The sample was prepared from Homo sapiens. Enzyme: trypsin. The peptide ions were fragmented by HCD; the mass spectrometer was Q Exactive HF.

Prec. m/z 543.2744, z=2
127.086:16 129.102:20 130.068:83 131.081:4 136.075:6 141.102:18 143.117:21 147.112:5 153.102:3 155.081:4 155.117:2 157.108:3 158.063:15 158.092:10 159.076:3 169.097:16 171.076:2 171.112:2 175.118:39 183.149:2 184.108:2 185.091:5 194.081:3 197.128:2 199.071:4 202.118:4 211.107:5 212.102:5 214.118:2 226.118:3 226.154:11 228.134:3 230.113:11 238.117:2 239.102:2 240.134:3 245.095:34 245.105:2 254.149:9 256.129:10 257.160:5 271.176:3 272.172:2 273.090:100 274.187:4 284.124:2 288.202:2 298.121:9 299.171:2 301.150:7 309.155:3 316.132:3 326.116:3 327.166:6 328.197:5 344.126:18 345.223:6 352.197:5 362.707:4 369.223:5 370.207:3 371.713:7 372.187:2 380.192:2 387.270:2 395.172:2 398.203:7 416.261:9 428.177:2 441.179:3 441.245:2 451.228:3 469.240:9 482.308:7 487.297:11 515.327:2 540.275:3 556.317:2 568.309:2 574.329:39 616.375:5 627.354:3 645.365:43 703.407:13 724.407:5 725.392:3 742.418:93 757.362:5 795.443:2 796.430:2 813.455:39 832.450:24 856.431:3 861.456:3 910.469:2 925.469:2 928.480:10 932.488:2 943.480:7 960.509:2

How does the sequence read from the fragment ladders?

For the precursor at m/z 543.2744 in charge state 2+, the neutral mass is 1084.534 Da.

The y-ion series, read from the C-terminus, with a start of 19.018 (water plus a proton):
y1 175.118: +156.100 = R
y2 274.187: +99.069 = V
y3 345.223: +71.036 = A
y4 416.261: +71.038 = A
y5 487.297: +71.036 = A
y6 574.329: +87.032 = S
y7 645.365: +71.036 = A
y8 742.418: +97.053 = P
y9 813.455: +71.037 = A
y10 928.480: +115.025 = D
Remaining mass between the last y ion and MH+: 157.06 = M with the terminal +26.02

b series, N-terminal end first, starting from the mass of a proton (1.007):
b1 158.063: +157.056 = M with the terminal +26.02
b2 273.090: +115.027 = D
b3 344.126: +71.036 = A
b4 441.179: +97.053 = P

The peptide (+26)-MDAPASAAAVR is the match, with a theoretical mass of 1084.534 Da.

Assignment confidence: high
Identified fragments: a1 130.068; internal-AS-CO 131.081; internal-AP-CO 141.102; internal-AV-CO 143.117; y1-H2O 157.108; b1 158.063; y1-NH3 158.092; internal-AS 159.076; internal-AP 169.097; internal-AV 171.112; y1 175.118; internal-ASA-H2O 212.102; internal-AAA 214.118; internal-ASA 230.113; internal-PAS-H2O 238.117; internal-APA 240.134; a2 245.095; internal-PAS 256.129; y2-NH3 257.160; b2 273.090; y2 274.187; internal-DAP 284.124; internal-ASAA 301.150; a3 316.132; b3-H2O 326.116; internal-APAS 327.166; y3-NH3 328.197; b3 344.126; y3 345.223; y8-H2O++ 362.707; y8++ 371.713; internal-PASAA 398.203; y4 416.261; b4 441.179; internal-PASAAA 469.240; y5 487.297; y6-H2O 556.317; y6 574.329; y7-H2O 627.354; y7 645.365; y8-H2O 724.407; y8-NH3 725.392; y8 742.418; y9-H2O 795.443; y9-NH3 796.430; y9 813.455; y10-H2O 910.469; y10 928.480